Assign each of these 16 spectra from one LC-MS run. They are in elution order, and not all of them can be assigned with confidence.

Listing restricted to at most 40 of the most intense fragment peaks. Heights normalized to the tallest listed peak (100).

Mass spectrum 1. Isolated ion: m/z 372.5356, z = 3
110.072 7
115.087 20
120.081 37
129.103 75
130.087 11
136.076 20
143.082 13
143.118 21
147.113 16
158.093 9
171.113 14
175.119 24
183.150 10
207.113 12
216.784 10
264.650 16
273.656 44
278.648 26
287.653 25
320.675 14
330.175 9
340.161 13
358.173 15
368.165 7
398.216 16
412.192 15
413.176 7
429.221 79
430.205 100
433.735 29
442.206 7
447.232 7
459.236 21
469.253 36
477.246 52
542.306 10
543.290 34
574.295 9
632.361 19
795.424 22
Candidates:
  FKGGSPLNT[Dehydrated]GR, probability 80%
Ion assignments:
m/z 429.221: y4
m/z 477.246: b5
m/z 120.081: imm. F
m/z 433.735: b9-H2O++
m/z 278.648: b6-H2O++
m/z 287.653: b6++
m/z 175.119: y1
m/z 459.236: b5-H2O
m/z 412.192: y4-NH3
m/z 542.306: y5
m/z 574.295: b6
m/z 330.175: internal-KGGS
m/z 158.093: y3++

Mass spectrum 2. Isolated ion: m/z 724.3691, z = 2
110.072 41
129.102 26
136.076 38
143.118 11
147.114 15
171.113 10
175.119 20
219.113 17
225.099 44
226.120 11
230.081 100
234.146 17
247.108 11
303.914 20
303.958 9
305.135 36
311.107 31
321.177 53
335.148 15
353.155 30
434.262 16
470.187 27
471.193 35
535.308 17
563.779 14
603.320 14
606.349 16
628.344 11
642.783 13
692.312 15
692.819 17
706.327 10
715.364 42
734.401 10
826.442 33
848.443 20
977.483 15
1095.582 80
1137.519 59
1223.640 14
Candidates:
  HSQPATPTPLQN[Deamidated]R, probability 70%
  HSQPATPTPLQ[Deamidated]NR, probability 15%
Ion assignments, assuming the first:
m/z 1095.582: y10
m/z 225.099: b2
m/z 715.364: p-H2O++
m/z 110.072: imm. H
m/z 826.442: y7
m/z 353.155: b3
m/z 175.119: y1
m/z 335.148: b3-H2O
m/z 603.320: y11-H2O++
m/z 1223.640: y11
m/z 628.344: y5

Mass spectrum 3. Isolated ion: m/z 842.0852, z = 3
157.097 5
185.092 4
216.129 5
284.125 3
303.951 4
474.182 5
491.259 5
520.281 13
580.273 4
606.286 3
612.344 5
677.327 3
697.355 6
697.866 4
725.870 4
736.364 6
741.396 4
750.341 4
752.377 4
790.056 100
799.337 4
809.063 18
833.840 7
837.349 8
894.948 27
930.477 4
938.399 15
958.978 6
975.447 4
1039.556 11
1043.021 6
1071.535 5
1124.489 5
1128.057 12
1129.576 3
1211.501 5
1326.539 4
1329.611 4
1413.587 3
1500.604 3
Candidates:
  VGP[Oxidation]P[Oxidation]GPAGAP[Oxidation]GPAGPAGEP[Oxidation]GKEGPP[Oxidation]GLR, probability 35%
Ion assignments:
m/z 790.056: y26+++
m/z 894.948: y19++
m/z 809.063: y27+++
m/z 520.281: y10++
m/z 1128.057: y25++
m/z 1039.556: y10
m/z 958.978: y21++
m/z 1043.021: y23++
m/z 736.364: b9
m/z 697.355: y14++
m/z 157.097: b2
m/z 1071.535: y24++
m/z 612.344: y6
m/z 752.377: y16-H2O++
m/z 725.870: y15++
m/z 741.396: y7
m/z 930.477: y20++
m/z 284.125: internal-GP[Oxidation]P[Oxidation]

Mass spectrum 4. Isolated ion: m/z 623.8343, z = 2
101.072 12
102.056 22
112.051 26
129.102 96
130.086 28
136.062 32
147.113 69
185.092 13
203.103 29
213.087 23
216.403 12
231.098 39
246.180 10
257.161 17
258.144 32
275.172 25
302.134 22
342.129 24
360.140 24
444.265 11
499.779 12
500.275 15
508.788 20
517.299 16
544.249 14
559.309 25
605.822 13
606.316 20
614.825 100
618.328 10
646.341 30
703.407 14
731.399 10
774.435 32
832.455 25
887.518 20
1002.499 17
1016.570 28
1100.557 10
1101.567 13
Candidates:
  ETELKELEQK, probability 99%
Calculated monoisotopic mass: 1245.6452 Da
Cleavages seen: 8 of 9
Order not shown by the fragments: L7-E8
Ion assignments:
m/z 614.825: p-H2O++
m/z 129.102: y1-H2O
m/z 147.113: y1
m/z 231.098: b2
m/z 258.144: y2-NH3
m/z 774.435: y6
m/z 646.341: y5
m/z 203.103: a2
m/z 1016.570: y8
m/z 130.086: y1-NH3
m/z 559.309: y9++
m/z 275.172: y2
m/z 342.129: b3-H2O
m/z 360.140: b3
m/z 213.087: b2-H2O
m/z 102.056: a1
m/z 508.788: y8++
m/z 887.518: y7
m/z 257.161: y2-H2O
m/z 517.299: y4
m/z 500.275: y4-NH3
m/z 1101.567: b9 iso1
m/z 499.779: y8-H2O++
m/z 101.072: imm. Q
m/z 444.265: y7++
m/z 1100.557: b9

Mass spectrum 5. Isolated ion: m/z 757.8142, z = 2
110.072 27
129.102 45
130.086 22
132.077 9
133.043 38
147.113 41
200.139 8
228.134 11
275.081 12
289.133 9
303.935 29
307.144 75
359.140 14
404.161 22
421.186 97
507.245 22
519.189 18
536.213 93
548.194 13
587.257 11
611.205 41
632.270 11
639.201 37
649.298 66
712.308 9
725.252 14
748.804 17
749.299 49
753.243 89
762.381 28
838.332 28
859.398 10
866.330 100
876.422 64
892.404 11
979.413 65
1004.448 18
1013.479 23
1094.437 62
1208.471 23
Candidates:
  C[Pyro-carbamidomethyl]PTC[Carbamidomethyl]HNIIDNC[Carbamidomethyl]K, probability 70%
Ion assignments:
m/z 866.330: b7
m/z 421.186: y3
m/z 536.213: y4
m/z 753.243: b6
m/z 307.144: y2
m/z 649.298: y5
m/z 979.413: b8
m/z 876.422: y7
m/z 1094.437: b9
m/z 749.299: p-NH3++
m/z 129.102: y1-H2O
m/z 611.205: a5
m/z 147.113: y1
m/z 133.043: imm. C(cam)
m/z 639.201: b5
m/z 838.332: a7
m/z 762.381: y6
m/z 110.072: imm. H
m/z 1208.471: b10
m/z 1013.479: y8
m/z 130.086: y1-NH3
m/z 404.161: y3-NH3
m/z 507.245: y8++
m/z 519.189: y4-NH3
m/z 748.804: p-H2O++
m/z 359.140: internal-PTC[Carbamidomethyl]
m/z 725.252: a6
m/z 275.081: internal-NC[Carbamidomethyl]
m/z 587.257: y9++
m/z 228.134: internal-NI
m/z 632.270: y5-NH3
m/z 859.398: y7-NH3
m/z 289.133: y2-H2O
m/z 200.139: internal-NI-CO

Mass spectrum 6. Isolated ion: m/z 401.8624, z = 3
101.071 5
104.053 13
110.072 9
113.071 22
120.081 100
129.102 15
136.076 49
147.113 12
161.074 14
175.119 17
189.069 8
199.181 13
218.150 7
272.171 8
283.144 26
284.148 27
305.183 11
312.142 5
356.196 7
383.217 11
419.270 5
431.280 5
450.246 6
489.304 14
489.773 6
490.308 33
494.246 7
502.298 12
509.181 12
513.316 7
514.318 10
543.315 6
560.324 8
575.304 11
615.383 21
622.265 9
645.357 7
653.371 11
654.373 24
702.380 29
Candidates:
  C[Pyro-carbamidomethyl]LHDIAQAHR, probability 40%
Ion assignments:
m/z 283.144: y5-NH3++
m/z 175.119: y1
m/z 509.181: b4
m/z 383.217: y3
m/z 110.072: imm. H
m/z 622.265: b5
m/z 494.246: y4-NH3
m/z 101.071: imm. Q

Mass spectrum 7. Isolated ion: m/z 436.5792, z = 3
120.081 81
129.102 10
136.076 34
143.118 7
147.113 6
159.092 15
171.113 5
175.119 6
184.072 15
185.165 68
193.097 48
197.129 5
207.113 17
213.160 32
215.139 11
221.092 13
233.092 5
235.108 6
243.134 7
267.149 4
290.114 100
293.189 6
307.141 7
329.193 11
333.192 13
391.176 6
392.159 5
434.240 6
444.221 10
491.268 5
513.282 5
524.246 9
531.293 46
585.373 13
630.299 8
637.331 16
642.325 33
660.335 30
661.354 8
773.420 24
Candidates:
  VAGVAAALAHKYH, probability 30%
Ion assignments:
m/z 136.076: imm. Y
m/z 143.118: a2
m/z 171.113: b2
m/z 491.268: y9++

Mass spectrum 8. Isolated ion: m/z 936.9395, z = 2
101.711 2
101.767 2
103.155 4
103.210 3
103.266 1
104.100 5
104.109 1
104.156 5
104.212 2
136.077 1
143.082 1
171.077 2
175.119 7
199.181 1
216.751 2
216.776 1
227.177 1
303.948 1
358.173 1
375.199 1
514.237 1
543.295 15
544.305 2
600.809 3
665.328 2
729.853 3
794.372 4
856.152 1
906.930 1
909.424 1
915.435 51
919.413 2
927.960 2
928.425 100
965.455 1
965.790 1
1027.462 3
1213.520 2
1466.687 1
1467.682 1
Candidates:
  [Carbamyl]-LEEEEDRGQQLQAER, probability 85%
Calculated monoisotopic mass: 1871.8609 Da
Cleavages seen: 7 of 14
Order not shown by the fragments: L1-E2, R7-Q12, A13-E14
Ion assignments:
m/z 928.425: p-NH3++
m/z 543.295: y9++
m/z 175.119: y1
m/z 794.372: y13++
m/z 729.853: y12++
m/z 600.809: y10++
m/z 665.328: y11++
m/z 375.199: y3
m/z 358.173: y3-NH3

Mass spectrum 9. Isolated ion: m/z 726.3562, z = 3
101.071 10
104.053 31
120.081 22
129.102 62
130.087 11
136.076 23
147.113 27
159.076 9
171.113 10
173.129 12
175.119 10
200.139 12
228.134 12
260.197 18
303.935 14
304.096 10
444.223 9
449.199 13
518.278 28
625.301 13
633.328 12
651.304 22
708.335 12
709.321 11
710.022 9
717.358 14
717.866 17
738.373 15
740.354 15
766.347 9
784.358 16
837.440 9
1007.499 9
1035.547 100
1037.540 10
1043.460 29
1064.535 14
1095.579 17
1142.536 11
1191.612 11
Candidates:
  SHTSAAAGTMAGVPTVSFSELR, probability 90%
Calculated monoisotopic mass: 2176.0583 Da
Cleavages seen: 6 of 21
Order not shown by the fragments: S1-T9, M10-G12, P14-T15, S17-L21
Ion assignments:
m/z 1035.547: y9
m/z 104.053: imm. M
m/z 1043.460: b12
m/z 518.278: y9++
m/z 120.081: imm. F
m/z 784.358: b9
m/z 738.373: y6
m/z 449.199: b10-H2O++
m/z 228.134: internal-AGV
m/z 633.328: y5-H2O
m/z 1142.536: b13
m/z 175.119: y1
m/z 837.440: y7
m/z 766.347: b9-H2O
m/z 159.076: internal-SA

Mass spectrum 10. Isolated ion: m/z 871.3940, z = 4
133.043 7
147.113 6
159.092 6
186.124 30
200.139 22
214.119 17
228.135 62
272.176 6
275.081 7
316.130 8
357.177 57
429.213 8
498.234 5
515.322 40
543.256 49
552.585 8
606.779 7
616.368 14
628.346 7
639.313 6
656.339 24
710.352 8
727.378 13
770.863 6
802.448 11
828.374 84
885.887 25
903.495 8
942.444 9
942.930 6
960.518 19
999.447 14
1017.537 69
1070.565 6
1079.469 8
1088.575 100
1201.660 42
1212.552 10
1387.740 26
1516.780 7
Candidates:
  NVLTC[Carbamidomethyl]HVC[Carbamidomethyl]LDIC[Carbamidomethyl]NIDPSC[Carbamidomethyl]GFGSWRPSFRD, probability 90%
Calculated monoisotopic mass: 3481.5424 Da
Cleavages seen: 6 of 28
Order not shown by the fragments: N1-V2, L3-D10, N13-I14, P16-D29
Ion assignments:
m/z 828.374: y14++
m/z 186.124: a2
m/z 885.887: y15++
m/z 214.119: b2
m/z 999.447: y17++
m/z 1212.552: b10
m/z 1079.469: y18++
m/z 552.585: y14+++
m/z 606.779: b10++
m/z 133.043: imm. C(cam)
m/z 159.092: imm. W

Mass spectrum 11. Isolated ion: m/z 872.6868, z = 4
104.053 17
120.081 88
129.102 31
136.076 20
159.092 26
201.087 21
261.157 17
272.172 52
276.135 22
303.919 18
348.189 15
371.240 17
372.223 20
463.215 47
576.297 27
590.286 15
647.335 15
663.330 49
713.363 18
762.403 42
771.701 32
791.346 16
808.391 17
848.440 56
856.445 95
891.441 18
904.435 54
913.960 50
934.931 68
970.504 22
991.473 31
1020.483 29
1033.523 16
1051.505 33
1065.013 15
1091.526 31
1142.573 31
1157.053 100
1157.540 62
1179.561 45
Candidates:
  TIGTKPVAHIDQFTADMLGSAELAEEVSLN[Deamidated]GSGK, probability 90%
Calculated monoisotopic mass: 3486.7188 Da
Cleavages seen: 12 of 33
Order not shown by the fragments: T1-D16, G19-E22, G31-K34
Ion assignments:
m/z 120.081: imm. F
m/z 848.440: b16++
m/z 913.960: b17++
m/z 663.330: y7
m/z 463.215: y5
m/z 762.403: y8
m/z 1142.573: b22++
m/z 129.102: y1-H2O
m/z 1091.526: y11
m/z 1020.483: y10
m/z 576.297: y6
m/z 970.504: b18++
m/z 891.441: y9
m/z 104.053: imm. M
m/z 1033.523: b20-H2O++
m/z 647.335: b18+++
m/z 348.189: y4

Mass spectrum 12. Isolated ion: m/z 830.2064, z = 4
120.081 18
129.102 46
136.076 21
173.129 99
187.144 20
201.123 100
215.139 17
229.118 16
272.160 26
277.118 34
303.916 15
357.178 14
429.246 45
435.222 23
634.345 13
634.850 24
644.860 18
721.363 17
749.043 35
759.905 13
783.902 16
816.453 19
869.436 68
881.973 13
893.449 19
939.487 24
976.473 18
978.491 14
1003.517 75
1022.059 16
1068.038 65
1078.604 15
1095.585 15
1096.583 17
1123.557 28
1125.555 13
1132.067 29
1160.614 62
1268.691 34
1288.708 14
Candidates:
  KQLNYVQLEIDIKNETIILANTENTELR with an M+2 precursor, probability 45%
Ion assignments:
m/z 136.076: imm. Y
m/z 976.473: y8
m/z 120.081: b2-H2O++
m/z 1022.059: b17++
m/z 1078.604: b18++

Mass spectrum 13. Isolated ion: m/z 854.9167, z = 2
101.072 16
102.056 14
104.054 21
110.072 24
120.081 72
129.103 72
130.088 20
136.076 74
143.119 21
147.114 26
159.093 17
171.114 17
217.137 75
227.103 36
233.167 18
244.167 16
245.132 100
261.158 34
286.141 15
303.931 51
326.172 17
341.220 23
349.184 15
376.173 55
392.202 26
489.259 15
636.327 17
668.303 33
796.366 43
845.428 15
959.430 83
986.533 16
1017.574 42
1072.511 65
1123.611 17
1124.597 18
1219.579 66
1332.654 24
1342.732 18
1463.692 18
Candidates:
  MIMLFLYQSTMSSR with an M+1 precursor, probability 99%
Calculated monoisotopic mass: 1706.8194 Da
Cleavages seen: 8 of 13
Order not shown by the fragments: M1-I2, S9-M11, S12-R14
Ion assignments:
m/z 245.132: b2
m/z 959.430: y8
m/z 217.137: a2
m/z 136.076: imm. Y
m/z 120.081: imm. F
m/z 1219.579: y10
m/z 1072.511: y9
m/z 376.173: b3
m/z 796.366: y7
m/z 261.158: internal-LF
m/z 668.303: y6
m/z 392.202: internal-MLF
m/z 1332.654: y11
m/z 104.054: imm. M
m/z 233.167: internal-LF-CO
m/z 1463.692: y12
m/z 636.327: b5
m/z 101.072: imm. Q
m/z 489.259: b4
m/z 349.184: y3

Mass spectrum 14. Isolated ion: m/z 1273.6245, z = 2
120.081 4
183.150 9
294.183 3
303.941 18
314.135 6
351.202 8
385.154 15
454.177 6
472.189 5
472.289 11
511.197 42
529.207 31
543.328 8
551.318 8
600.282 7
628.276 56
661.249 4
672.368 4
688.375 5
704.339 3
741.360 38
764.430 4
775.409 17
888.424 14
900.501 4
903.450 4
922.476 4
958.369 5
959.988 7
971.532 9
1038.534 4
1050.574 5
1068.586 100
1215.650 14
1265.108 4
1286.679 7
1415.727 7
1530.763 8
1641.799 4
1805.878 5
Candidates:
  C[Pyro-carbamidomethyl]LQSGVLFQDEAFPPVSHSLGFK, probability 70%
Ion assignments:
m/z 1068.586: y10
m/z 628.276: b6
m/z 511.197: b5-H2O
m/z 741.360: b7
m/z 529.207: b5
m/z 775.409: y7
m/z 385.154: b3
m/z 1215.650: y11
m/z 888.424: b8
m/z 971.532: y9
m/z 351.202: y3
m/z 551.318: y5
m/z 1530.763: y14
m/z 600.282: a6
m/z 959.988: y17++
m/z 1286.679: y12
m/z 1415.727: y13
m/z 454.177: b4-H2O
m/z 688.375: y6
m/z 472.189: b4
m/z 1805.878: y16
m/z 1050.574: y10-H2O
m/z 903.450: y16++
m/z 1265.108: p-NH3++
m/z 120.081: imm. F
m/z 1641.799: y15-NH3
m/z 294.183: y2

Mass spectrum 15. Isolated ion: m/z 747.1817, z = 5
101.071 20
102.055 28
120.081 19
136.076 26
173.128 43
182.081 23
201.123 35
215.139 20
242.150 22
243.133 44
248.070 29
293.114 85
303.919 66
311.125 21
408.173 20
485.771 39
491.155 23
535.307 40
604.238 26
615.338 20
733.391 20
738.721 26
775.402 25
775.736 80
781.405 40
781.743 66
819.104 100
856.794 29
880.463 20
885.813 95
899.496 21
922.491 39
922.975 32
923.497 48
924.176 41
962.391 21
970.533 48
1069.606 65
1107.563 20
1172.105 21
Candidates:
  SC[Carbamidomethyl]QDLQTEISILQEQISHLQFVIHSQHQNLR with an M+2 precursor, probability 40%
  SC[Carbamidomethyl]QDLQTEISILQ[Deamidated]EQISHLQFVIHSQHQNLR with an M+1 precursor, probability 15%
  SC[Carbamidomethyl]QDLQTEISILQEQISHLQFVIHSQHQN[Deamidated]LR with an M+1 precursor, probability 10%
Ion assignments, assuming the first:
m/z 819.104: y20+++
m/z 885.813: y22+++
m/z 781.743: y19+++ iso1
m/z 970.533: y16-NH3++
m/z 923.497: y23+++
m/z 781.405: y19+++
m/z 922.491: y15++
m/z 248.070: b2
m/z 856.794: y21+++
m/z 102.055: imm. E
m/z 738.721: y18+++
m/z 604.238: b5
m/z 491.155: b4
m/z 962.391: b8
m/z 101.071: imm. Q
m/z 1107.563: y18++
m/z 615.338: y15+++
m/z 120.081: imm. F

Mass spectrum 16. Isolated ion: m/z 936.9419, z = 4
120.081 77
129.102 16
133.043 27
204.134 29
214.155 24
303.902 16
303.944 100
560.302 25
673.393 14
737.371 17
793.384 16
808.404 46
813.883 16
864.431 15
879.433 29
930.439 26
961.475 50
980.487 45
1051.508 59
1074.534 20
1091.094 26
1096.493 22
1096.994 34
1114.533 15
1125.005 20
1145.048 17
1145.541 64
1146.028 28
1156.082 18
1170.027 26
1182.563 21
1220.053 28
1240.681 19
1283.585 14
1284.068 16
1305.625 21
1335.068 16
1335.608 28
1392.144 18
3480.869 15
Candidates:
  IDAGDRFLEALGFSWHDTC[Carbamidomethyl]FVC[Carbamidomethyl]AIC[Carbamidomethyl]QINLEGK with an M+2 precursor, probability 60%
Ion assignments:
m/z 120.081: imm. F
m/z 961.475: y8
m/z 1096.994: b19++ iso1
m/z 204.134: y2
m/z 133.043: imm. C(cam)
m/z 1170.027: b20++
m/z 560.302: y5
m/z 1096.493: b19++
m/z 1305.625: y11
m/z 129.102: y1-H2O
m/z 673.393: y6

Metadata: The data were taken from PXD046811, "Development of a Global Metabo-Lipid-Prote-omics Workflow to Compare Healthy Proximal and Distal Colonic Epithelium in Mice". Biological source: Mus musculus. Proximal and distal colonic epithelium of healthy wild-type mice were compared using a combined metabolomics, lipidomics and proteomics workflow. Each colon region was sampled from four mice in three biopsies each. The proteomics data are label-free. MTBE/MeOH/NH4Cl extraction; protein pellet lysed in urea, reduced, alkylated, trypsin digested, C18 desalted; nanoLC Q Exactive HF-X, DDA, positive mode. Recorded for this sample: genotype: wild type; health: healthy. Digestion was done with trypsin. The spectra come from Q Exactive HF-X, and fragmentation was by HCD.